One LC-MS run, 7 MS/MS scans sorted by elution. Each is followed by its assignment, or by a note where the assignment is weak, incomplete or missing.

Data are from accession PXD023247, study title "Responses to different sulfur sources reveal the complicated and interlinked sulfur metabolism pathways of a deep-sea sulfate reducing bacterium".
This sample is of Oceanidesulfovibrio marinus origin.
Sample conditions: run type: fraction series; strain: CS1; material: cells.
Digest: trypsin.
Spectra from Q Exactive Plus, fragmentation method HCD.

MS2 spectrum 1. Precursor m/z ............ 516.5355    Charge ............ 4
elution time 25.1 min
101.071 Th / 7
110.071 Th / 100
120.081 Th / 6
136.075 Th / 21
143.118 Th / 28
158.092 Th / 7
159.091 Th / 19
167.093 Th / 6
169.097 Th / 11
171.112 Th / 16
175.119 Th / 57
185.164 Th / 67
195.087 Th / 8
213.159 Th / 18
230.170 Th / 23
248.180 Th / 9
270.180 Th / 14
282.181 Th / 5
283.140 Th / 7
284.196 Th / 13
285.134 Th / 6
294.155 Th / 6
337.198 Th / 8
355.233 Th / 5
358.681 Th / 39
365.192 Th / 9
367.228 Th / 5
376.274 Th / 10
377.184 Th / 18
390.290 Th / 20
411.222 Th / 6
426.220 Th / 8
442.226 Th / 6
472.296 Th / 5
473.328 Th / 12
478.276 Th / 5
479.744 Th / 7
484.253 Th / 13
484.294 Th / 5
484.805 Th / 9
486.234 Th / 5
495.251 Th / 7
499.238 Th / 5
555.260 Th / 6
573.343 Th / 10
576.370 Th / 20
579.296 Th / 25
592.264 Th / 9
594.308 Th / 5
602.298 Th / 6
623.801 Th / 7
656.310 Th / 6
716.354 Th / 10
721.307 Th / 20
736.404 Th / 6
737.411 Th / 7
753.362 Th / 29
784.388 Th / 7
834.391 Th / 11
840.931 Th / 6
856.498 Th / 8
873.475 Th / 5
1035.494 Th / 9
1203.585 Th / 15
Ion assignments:
mz,ion
175.119,y1 +R
426.220,y3 +HN
555.260,y4 +E
656.310,y5 +T
753.362,y6 +P
377.184,y6^2
1035.494,y9 +PGQ
1203.585,y11 +PA
602.298,y11^2
784.388,y15^2
840.931,y16^2 +L
213.159,b2 +IV
270.180,b3 +G
158.092,y1-NH3
185.164,a2
143.118,internal GL-CO
167.093,internal GH-CO
169.097,internal PA
171.112,internal GL
195.087,internal GH
283.140,internal PGQ
284.196,internal GLL
294.155,internal VGH
355.233,internal GLLA
365.192,internal AVGH
101.071,imm(Q)
110.071,imm(H)
Interpretation: IVGLLAVGHPAPGQPTEHNR
Estimated confidence: 0.99
Calculated mass: 2062.1072 Da; Protein match: Nitroreductase domain-containing protein (DQK91_16410, A0A6P1ZDI9); Residues whose order the peaks leave open: I1-V2, A6-H9, P10-A11, P12-Q14, H18-N19

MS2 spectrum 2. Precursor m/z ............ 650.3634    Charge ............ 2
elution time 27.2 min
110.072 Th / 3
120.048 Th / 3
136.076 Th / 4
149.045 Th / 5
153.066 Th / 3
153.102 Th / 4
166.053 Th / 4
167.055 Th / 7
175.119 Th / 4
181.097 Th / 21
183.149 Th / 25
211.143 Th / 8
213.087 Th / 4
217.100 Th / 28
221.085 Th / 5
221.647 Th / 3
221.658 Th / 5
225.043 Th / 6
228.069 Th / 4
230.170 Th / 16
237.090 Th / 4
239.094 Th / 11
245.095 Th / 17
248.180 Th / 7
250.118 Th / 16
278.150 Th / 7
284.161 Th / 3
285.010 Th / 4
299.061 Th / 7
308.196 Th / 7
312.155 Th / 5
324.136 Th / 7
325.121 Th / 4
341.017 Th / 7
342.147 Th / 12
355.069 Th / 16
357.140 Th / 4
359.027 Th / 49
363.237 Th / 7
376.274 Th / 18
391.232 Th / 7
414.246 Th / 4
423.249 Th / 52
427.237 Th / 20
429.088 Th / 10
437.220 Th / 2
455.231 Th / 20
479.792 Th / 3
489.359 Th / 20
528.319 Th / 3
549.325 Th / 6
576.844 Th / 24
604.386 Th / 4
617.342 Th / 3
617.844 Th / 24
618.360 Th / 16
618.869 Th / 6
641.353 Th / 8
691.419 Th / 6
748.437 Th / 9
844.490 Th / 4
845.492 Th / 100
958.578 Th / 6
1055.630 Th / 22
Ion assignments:
mz,ion
376.274,y1 +K[TMT6plex]
489.359,y2 +L
604.386,y3 +D
691.419,y4 +S
748.437,y5 +G
845.492,y6 +P
423.249,y6^2
958.578,y7 +L
479.792,y7^2
1055.630,y8 +P
528.319,y8^2
576.844,y9^2 +P
245.095,b2 +M[Oxidation]P
342.147,b3 +P
455.231,b4 +L
414.246,y6-H2O^2
181.097,b2-CH4SO
278.150,b3-CH4SO
324.136,b3-H2O
391.232,b4-CH4SO
437.220,b4-H2O
120.048,a1
217.100,a2
427.237,a4
618.360,parent-CH4SO^2
641.353,parent-H2O^2
183.149,internal PL-CO
211.143,internal PL
308.196,internal PPL
357.140,internal PGSD
230.170,whole tag
Interpretation: M[Oxidation]PPLPGSDLK[TMT6plex]
Estimated confidence: 0.99
Calculated mass: 1298.7107 Da; Residues whose order the peaks leave open: none

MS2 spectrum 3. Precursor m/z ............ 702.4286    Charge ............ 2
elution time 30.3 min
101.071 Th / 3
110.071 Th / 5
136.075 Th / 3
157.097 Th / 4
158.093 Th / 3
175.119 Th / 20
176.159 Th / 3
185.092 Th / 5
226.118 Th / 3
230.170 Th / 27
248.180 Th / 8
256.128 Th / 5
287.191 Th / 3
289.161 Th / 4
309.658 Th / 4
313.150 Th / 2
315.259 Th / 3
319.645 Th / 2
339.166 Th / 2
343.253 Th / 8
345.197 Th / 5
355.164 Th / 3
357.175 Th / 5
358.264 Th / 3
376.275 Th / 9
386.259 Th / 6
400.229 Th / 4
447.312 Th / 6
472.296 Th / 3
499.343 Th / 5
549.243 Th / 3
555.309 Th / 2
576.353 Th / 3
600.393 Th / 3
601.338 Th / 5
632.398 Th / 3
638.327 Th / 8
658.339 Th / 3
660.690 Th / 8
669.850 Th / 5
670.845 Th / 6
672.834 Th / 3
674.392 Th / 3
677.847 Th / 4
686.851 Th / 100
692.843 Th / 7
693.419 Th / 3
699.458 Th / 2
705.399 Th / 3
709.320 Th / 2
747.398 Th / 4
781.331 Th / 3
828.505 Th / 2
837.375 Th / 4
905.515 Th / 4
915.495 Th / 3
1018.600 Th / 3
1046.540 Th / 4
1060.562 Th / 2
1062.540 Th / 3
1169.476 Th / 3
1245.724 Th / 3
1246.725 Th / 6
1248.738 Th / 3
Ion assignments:
mz,ion
376.275,y1 +K[TMT6plex]
447.312,y2 +A
576.353,y3 +E
705.399,y4 +E
905.515,y6 +TV
1018.600,y7 +I
287.191,b1 +[TMT6plex]-G
386.259,b2 +V
499.343,b3 +I
600.393,b4 +T
699.458,b5 +V
828.505,b6 +E
358.264,a2
693.419,parent-H2O^2
230.170,whole tag
Interpretation: [TMT6plex]-GVITVEEAK[TMT6plex]
Estimated confidence: 0.90
Calculated mass: 1402.8437 Da; Protein match: Chaperonin GroEL (groL, A0A6P1ZMB9); Residues whose order the peaks leave open: none

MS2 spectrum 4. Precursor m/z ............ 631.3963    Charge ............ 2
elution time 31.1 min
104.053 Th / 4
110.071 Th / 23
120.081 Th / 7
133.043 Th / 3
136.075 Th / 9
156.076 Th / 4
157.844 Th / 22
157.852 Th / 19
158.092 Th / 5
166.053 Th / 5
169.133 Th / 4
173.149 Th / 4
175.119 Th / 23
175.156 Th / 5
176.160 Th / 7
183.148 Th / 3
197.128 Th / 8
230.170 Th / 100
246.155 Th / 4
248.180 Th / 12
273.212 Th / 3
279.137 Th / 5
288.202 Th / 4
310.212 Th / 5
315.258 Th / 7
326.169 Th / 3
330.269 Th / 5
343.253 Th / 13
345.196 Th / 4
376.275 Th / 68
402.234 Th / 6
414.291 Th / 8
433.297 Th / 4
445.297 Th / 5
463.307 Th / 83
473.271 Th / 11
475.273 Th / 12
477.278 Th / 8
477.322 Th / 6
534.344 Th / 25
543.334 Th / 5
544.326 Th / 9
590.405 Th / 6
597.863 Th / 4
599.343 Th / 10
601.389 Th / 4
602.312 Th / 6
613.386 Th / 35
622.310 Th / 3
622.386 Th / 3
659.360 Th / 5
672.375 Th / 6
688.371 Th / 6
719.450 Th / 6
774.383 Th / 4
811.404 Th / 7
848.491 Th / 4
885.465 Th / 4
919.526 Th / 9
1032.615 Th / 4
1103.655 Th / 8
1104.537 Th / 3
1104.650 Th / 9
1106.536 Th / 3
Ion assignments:
mz,ion
376.275,y1 +K[TMT6plex]
477.322,y2 +T
590.405,y3 +I
719.450,y4 +E
848.491,y5 +E
919.526,y6 +A
343.253,b1 +[TMT6plex]-L
414.291,b2 +A
543.334,b3 +E
672.375,b4 +E
315.258,a1
622.386,parent-H2O^2
230.170,whole tag
Interpretation: [TMT6plex]-LAEEITK[TMT6plex]
Estimated confidence: 0.90
Calculated mass: 1260.7695 Da; Protein match: Elongation factor G (fusA, A0A6P1ZH09); Residues whose order the peaks leave open: none

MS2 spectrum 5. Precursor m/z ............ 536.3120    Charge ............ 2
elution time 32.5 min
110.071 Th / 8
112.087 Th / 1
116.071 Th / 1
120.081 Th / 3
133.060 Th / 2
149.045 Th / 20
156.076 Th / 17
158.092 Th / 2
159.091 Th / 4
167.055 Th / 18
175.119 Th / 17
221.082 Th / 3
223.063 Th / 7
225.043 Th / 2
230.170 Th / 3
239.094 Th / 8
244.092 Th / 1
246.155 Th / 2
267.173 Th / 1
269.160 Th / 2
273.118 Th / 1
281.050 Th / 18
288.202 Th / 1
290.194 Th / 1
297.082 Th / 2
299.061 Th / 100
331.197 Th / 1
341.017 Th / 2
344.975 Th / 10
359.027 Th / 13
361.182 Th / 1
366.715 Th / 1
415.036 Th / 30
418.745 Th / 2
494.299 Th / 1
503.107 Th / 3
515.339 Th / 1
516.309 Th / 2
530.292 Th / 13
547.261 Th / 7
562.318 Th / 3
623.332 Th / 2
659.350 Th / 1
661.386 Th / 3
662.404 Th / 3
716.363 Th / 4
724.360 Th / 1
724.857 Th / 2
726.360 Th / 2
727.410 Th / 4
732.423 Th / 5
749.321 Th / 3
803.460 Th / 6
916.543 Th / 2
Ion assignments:
mz,ion
156.076,y1 +H
269.160,y2 +L
562.318,b4
661.386,b5 +V
732.423,b6 +A
803.460,b7 +A
916.543,b8 +L
110.071,imm(H)
120.081,imm(F)
230.170,whole tag
Interpretation: [TMT6plex]-GGAFVAALH
Estimated confidence: 0.80

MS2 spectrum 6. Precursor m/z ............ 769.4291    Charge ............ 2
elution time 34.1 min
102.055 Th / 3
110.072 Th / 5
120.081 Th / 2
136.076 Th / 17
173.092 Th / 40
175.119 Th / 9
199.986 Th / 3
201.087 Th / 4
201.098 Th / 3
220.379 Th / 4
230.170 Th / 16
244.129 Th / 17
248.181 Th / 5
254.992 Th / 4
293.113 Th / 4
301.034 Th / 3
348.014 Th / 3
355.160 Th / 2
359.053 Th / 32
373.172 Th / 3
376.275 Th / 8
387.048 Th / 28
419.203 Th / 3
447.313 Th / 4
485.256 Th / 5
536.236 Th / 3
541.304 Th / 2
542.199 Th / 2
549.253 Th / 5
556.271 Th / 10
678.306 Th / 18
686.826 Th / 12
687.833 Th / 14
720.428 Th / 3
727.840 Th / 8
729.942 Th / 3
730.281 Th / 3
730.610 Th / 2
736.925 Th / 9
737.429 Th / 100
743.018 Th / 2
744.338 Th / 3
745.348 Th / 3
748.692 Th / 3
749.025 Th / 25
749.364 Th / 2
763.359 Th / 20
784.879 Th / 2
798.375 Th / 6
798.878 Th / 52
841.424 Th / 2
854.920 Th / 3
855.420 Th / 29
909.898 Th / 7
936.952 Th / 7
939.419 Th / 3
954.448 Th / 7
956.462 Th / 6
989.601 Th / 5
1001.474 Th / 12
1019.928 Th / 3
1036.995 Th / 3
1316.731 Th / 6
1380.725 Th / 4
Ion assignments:
mz,ion
376.275,y1 +K[TMT6plex]
447.313,y2 +A
720.428,y4 +C[Carbamidomethyl]I
989.601,y7 +GLV
549.253,b3 +[TMT6plex]-GM[Oxidation]D
485.256,b3-CH4SO
737.429,parent-CH4SO^2
230.170,whole tag
Interpretation: [TMT6plex]-GM[Oxidation]DGLVC[Carbamidomethyl]IAK[TMT6plex]
Estimated confidence: 0.35

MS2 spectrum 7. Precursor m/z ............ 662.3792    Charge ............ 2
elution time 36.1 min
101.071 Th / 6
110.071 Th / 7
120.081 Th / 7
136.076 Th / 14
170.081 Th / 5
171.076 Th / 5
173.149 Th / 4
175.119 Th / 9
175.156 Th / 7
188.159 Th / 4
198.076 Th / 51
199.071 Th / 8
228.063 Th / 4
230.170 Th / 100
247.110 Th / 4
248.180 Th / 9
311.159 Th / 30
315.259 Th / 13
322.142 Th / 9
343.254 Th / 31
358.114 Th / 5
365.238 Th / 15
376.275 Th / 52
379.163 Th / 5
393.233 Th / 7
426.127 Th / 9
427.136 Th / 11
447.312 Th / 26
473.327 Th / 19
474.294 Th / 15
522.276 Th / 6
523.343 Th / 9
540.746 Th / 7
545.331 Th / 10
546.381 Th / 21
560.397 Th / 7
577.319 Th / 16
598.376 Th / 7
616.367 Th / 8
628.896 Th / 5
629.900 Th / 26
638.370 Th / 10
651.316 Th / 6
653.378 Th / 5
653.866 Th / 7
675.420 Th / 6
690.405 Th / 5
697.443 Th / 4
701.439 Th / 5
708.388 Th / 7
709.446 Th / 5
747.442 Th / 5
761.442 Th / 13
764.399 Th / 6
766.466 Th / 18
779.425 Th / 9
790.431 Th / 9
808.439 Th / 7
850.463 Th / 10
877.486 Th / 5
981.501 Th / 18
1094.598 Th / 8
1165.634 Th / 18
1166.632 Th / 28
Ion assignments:
mz,ion
376.275,y1 +K[TMT6plex]
708.388,y3 +NW[Dioxidation]
779.425,y4 +A
850.463,y5 +A
981.501,y6 +M
343.254,b1 +[TMT6plex]-L
474.294,b2 +M
545.331,b3 +A
616.367,b4 +A
577.319,y2-NH3
315.259,a1
653.378,parent-H2O^2
653.866,parent-NH3^2
230.170,whole tag
Interpretation: [TMT6plex]-LMAANW[Dioxidation]K[TMT6plex]
Estimated confidence: 0.90
Calculated mass: 1322.7422 Da; Protein match: Triosephosphate isomerase (tpiA, A0ABX6NBZ8); Residues whose order the peaks leave open: N5-W6